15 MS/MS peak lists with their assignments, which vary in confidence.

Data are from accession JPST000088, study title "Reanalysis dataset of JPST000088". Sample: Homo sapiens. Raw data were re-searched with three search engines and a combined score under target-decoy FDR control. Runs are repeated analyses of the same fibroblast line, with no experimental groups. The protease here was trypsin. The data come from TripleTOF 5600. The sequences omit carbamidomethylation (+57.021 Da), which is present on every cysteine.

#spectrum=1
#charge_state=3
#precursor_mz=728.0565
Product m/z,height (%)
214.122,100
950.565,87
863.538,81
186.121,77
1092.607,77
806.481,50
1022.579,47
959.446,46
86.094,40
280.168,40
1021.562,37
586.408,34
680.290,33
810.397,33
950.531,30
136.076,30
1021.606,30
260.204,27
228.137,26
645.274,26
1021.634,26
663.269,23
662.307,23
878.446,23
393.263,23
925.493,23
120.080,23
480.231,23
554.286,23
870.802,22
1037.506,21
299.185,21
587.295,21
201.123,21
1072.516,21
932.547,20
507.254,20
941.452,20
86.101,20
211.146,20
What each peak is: 806.481 -> y7; 950.531 -> y9; 1021.562 -> y10; 1092.607 -> y11; 214.122 -> b2; 680.290 -> b6; 663.269 -> b6-NH3; 959.446 -> b9-H2O; 186.121 -> a2; 201.123 -> int LS; 211.146 -> int PL; 228.137 -> int NI; 86.094 -> imm(L/I); 136.076 -> imm(Y)
Proposed peptide: NVSDYTPLSLAASGGYVNIIK
Confidence: highly likely, 90%
Precursor error: +7.3 ppm; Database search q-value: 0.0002; Precursor neutral mass: 2181.148 Da

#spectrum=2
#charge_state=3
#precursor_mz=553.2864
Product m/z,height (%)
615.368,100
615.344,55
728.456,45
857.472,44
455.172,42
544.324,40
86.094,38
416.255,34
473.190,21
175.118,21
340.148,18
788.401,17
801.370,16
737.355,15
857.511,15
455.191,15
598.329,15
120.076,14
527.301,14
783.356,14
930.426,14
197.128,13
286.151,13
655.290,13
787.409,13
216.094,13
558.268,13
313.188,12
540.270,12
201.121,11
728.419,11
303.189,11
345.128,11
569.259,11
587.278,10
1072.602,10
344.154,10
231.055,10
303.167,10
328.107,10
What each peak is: 175.118 -> y1; 416.255 -> y3; 544.324 -> y4; 615.368 -> y5; 728.456 -> y6; 857.472 -> y7; 1072.602 -> y9; 473.190 -> b4; 801.370 -> b7; 930.426 -> b8; 286.151 -> y2-NH3; 527.301 -> y4-NH3; 598.329 -> y5-NH3; 340.148 -> b3-H2O; 455.172 -> b4-H2O; 655.290 -> b6-H2O; 783.356 -> b7-H2O; 313.188 -> int IAQ; 86.094 -> imm(L/I)
Proposed peptide: ELDDISQEIAQLQR
Confidence: almost certain, 99%
Precursor error: +3.3 ppm; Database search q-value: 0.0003; Precursor neutral mass: 1656.837 Da

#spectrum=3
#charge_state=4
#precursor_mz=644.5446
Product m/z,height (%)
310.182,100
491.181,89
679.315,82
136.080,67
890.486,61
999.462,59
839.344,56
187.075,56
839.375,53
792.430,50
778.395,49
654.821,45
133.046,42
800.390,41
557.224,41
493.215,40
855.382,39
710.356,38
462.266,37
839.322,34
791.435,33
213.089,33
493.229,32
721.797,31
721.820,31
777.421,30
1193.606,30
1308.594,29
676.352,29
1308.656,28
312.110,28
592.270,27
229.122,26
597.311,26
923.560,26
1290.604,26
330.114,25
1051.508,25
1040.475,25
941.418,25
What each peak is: 310.182 -> y2; 710.356 -> y5; 1051.508 -> y8; 1193.606 -> y10; 597.311 -> y10^2+; 1308.594 -> y11; 654.821 -> y11^2+; 800.390 -> y13^2+; 187.075 -> b2; 557.224 -> b6; 1290.604 -> y11-H2O; 855.382 -> y14-H2O^2+; 136.080 -> imm(Y)
Proposed peptide: GESDPAYQQYQDAANNLREDYK
Confidence: highly likely, 90%
Precursor error: +9.1 ppm; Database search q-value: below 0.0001; Precursor neutral mass: 2574.149 Da

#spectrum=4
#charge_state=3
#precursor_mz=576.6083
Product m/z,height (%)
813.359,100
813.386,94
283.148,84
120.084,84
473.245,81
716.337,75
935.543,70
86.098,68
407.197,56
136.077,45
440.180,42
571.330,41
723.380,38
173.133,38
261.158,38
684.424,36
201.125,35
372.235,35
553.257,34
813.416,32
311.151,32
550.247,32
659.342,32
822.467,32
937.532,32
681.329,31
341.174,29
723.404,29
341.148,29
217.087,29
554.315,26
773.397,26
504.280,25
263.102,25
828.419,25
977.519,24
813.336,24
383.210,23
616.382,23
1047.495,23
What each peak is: 261.158 -> y3; 473.245 -> y5; 716.337 -> y8; 813.386 -> y9; 407.197 -> y9^2+; 1047.495 -> y11; 440.180 -> b3; 553.257 -> b4; 681.329 -> b5; 828.419 -> b6; 283.148 -> a2; 341.148 -> int PGGE; 86.098 -> imm(L/I); 120.084 -> imm(F); 136.077 -> imm(Y)
Proposed peptide: YFEIQFSPGGEPDGGK
Confidence: highly likely, 90%
Precursor error: +11.1 ppm; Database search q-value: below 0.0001; Precursor neutral mass: 1726.803 Da

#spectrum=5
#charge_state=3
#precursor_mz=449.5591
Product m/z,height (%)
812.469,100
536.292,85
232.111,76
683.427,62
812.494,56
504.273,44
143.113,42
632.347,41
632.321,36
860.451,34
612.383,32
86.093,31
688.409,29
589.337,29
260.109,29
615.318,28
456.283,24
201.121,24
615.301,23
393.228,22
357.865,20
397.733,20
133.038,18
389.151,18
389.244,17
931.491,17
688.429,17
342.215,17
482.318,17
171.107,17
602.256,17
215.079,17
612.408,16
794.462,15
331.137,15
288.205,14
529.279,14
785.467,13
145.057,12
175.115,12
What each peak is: 389.244 -> y3; 504.273 -> y4; 632.321 -> y5; 860.451 -> y7; 931.491 -> y8; 602.256 -> b7; 615.301 -> y5-NH3
Proposed peptide: GDVGSADIQDLEK
Confidence: highly likely, 90%
Precursor error: +14.3 ppm; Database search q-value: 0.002; Precursor neutral mass: 1345.655 Da

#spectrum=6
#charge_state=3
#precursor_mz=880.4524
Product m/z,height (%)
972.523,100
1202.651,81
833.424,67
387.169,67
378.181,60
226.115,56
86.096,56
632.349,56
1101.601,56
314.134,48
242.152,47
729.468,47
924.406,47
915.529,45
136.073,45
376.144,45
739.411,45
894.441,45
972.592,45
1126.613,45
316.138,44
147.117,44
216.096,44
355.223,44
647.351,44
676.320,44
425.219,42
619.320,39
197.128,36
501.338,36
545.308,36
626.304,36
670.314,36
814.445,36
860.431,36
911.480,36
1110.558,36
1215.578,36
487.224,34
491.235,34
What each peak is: 501.338 -> y5; 729.468 -> y7; 915.529 -> y9; 972.523 -> y10; 1101.601 -> y11; 1202.651 -> y12; 387.169 -> b3; 833.424 -> b7; 242.152 -> int ALG; 86.096 -> imm(L/I); 136.073 -> imm(Y)
Proposed peptide: WEAYLGLLQAEYTEGDALDALGLK
Confidence: about even, 60%
Precursor neutral mass: 2638.335 Da

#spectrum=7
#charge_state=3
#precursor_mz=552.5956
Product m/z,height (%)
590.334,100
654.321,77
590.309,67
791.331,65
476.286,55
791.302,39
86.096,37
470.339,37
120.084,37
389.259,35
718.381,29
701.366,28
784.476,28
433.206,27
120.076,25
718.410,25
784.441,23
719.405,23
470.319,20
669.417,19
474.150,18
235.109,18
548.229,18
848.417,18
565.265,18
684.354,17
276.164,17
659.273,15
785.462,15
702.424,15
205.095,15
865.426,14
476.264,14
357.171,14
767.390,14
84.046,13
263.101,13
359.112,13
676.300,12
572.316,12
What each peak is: 276.164 -> y2; 476.286 -> y4; 590.334 -> y5; 718.381 -> y6; 205.095 -> b2; 433.206 -> b4; 548.229 -> b5; 676.300 -> b6; 791.331 -> b7; 572.316 -> y5-H2O; 701.366 -> y6-NH3; 848.417 -> y7-NH3; 659.273 -> b6-NH3; 263.101 -> int DF; 86.096 -> imm(L/I)
Proposed peptide: FGIDDQDFQNSLTR
Confidence: almost certain, 99%
Precursor error: +3.8 ppm; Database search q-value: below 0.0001; Precursor neutral mass: 1654.765 Da

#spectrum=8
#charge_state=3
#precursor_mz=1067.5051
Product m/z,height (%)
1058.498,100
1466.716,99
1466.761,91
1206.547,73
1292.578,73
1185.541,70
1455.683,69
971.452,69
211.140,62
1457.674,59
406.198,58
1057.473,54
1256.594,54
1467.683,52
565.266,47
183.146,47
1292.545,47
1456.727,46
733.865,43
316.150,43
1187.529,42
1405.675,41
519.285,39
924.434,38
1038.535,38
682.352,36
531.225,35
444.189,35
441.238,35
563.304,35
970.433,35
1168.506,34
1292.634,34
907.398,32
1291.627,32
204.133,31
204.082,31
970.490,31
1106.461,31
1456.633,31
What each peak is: 204.133 -> y2; 406.198 -> y4; 519.285 -> y5; 682.352 -> y6; 970.433 -> y10; 1057.473 -> y11; 1185.541 -> y12; 1256.594 -> y13; 1466.716 -> y15; 733.865 -> y15^2+; 1106.461 -> b10; 1292.545 -> b12; 1168.506 -> y12-NH3; 444.189 -> b4-H2O; 531.225 -> b5-H2O; 1187.529 -> b11-H2O; 316.150 -> int SID
Proposed peptide: TCSLSGEQQDVSIDLTPLAQSGGSSYISDGK
Confidence: highly likely, 90%
Precursor error: +3.4 ppm; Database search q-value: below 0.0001; Precursor neutral mass: 3199.493 Da

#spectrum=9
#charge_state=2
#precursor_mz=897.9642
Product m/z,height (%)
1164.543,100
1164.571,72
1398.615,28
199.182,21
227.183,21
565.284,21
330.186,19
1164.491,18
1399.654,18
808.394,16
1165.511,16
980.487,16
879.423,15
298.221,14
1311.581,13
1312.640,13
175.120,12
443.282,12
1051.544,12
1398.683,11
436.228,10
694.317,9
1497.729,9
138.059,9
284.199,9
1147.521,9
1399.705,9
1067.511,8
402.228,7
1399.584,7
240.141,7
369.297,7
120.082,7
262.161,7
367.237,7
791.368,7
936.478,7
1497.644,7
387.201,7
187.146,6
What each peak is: 175.120 -> y1; 436.228 -> y3; 694.317 -> y5; 1164.543 -> y10; 1311.581 -> y11; 1398.615 -> y12; 1147.521 -> y10-NH3; 199.182 -> a2; 120.082 -> imm(F)
Proposed peptide: IIAVSFPSTANEENFR
Confidence: highly likely, 90%
Precursor error: +10.6 ppm; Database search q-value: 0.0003; Precursor neutral mass: 1793.914 Da

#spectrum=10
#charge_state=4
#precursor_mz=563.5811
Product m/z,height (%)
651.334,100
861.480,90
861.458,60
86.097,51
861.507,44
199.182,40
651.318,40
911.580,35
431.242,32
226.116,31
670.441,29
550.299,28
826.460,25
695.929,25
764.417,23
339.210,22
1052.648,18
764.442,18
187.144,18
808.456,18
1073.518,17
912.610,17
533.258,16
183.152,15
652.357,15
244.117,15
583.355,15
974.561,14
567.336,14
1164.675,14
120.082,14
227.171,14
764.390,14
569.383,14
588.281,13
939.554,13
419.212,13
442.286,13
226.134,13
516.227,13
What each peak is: 651.318 -> y5; 764.417 -> y6; 861.458 -> y7; 974.561 -> y8; 227.171 -> b2; 583.355 -> b5; 419.212 -> y3-NH3; 826.460 -> y14-NH3^2+; 199.182 -> a2; 86.097 -> imm(L/I); 120.082 -> imm(F)
Proposed peptide: LLGWIQNKVPQLPITNFNR
Confidence: highly likely, 90%
Precursor error: +14.0 ppm; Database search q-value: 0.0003; Precursor neutral mass: 2250.295 Da

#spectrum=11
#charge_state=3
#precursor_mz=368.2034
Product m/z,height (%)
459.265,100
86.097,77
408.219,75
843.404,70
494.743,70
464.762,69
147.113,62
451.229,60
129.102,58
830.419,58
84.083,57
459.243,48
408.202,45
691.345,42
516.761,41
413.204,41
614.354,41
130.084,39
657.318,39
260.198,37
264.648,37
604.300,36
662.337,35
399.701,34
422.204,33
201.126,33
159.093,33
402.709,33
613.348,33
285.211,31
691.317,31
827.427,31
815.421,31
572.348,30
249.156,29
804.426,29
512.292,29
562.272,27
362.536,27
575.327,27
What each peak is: 147.113 -> y1; 260.198 -> y2; 575.327 -> y4; 264.648 -> b4^2+; 843.404 -> b6; 422.204 -> b6^2+; 129.102 -> y1-H2O; 130.084 -> y1-NH3; 413.204 -> b6-H2O^2+; 815.421 -> a6; 362.536 -> precursor-NH3^3+; 86.097 -> imm(L/I); 159.093 -> imm(W)
Proposed peptide: RKQDEWIK
Confidence: highly likely, 90%
Precursor error: -4.3 ppm; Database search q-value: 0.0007; Precursor neutral mass: 1101.588 Da

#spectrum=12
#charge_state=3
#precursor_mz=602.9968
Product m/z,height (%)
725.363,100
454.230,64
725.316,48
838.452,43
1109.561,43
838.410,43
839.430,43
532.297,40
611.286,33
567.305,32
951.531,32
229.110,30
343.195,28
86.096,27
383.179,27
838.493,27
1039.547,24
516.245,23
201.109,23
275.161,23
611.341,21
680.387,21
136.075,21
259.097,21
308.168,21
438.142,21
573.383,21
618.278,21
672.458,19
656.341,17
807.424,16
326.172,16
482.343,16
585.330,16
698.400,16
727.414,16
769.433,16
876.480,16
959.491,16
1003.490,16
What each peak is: 611.286 -> y4; 838.410 -> y6; 1109.561 -> y9; 698.400 -> b7; 769.433 -> b8; 567.305 -> b6-H2O; 680.387 -> b7-H2O; 838.452 -> b9-H2O; 951.531 -> b10-H2O; 343.195 -> int LTGA; 86.096 -> imm(L/I); 136.075 -> imm(Y)
Proposed peptide: ELTGALIASLINCYIR
Confidence: highly likely, 90%
Precursor error: -1.3 ppm; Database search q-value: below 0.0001; Precursor neutral mass: 1805.969 Da

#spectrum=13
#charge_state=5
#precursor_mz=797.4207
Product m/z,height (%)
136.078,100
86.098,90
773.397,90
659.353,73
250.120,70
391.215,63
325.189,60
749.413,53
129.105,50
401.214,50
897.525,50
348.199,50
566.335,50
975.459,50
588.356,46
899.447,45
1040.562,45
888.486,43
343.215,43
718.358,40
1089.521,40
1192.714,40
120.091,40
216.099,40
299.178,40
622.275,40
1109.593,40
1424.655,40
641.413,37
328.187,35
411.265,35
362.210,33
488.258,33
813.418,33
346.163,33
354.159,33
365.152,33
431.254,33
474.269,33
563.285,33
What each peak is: 474.269 -> y4; 659.353 -> y6; 773.397 -> y7; 975.459 -> y9; 1424.655 -> y13; 897.525 -> b16^2+; 325.189 -> b3-H2O; 566.335 -> b5-H2O; 86.098 -> imm(L/I); 136.078 -> imm(Y)
Proposed peptide: QTIIQGILIEHLYGLTVFENYLYATNSDNANAQQK
Confidence: about even, 60%
Precursor neutral mass: 3982.067 Da

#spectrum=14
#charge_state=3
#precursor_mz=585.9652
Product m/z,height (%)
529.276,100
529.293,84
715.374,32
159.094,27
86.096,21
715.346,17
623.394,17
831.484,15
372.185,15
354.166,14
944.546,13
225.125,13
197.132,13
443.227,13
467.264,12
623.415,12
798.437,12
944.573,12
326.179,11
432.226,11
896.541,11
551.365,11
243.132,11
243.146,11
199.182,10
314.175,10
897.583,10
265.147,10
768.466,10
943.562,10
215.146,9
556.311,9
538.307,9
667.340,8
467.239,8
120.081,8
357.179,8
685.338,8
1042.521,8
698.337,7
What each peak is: 432.226 -> y3; 529.276 -> y4; 715.346 -> y5; 243.132 -> b2; 685.338 -> b6; 798.437 -> b7; 698.337 -> y5-NH3; 225.125 -> b2-H2O; 354.166 -> b3-H2O; 667.340 -> b6-H2O; 357.179 -> int LDQ; 86.096 -> imm(L/I); 159.094 -> imm(W)
Proposed peptide: ELELAELDQWPQER
Confidence: highly likely, 90%
Precursor error: +14.9 ppm; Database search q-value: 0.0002; Precursor neutral mass: 1754.874 Da

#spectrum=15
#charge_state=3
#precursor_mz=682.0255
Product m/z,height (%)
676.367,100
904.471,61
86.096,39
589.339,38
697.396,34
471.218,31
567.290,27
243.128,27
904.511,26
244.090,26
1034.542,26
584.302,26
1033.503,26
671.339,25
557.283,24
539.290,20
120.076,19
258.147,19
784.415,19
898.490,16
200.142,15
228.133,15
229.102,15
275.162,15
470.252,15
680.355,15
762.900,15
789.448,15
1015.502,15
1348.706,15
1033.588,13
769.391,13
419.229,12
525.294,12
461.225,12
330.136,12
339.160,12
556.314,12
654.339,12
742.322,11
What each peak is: 589.339 -> y5; 676.367 -> y6; 789.448 -> y7; 904.471 -> y8; 1033.503 -> y9; 228.133 -> b2; 471.218 -> b4; 584.302 -> b5; 697.396 -> b6; 784.415 -> b7; 258.147 -> y2-NH3; 1015.502 -> y9-H2O; 680.355 -> b6-NH3; 200.142 -> a2; 86.096 -> imm(L/I)
Proposed peptide: NLDQLLSNLEDLSNSIQK
Confidence: almost certain, 99%
Precursor error: +3.1 ppm; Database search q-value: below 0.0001; Precursor neutral mass: 2043.055 Da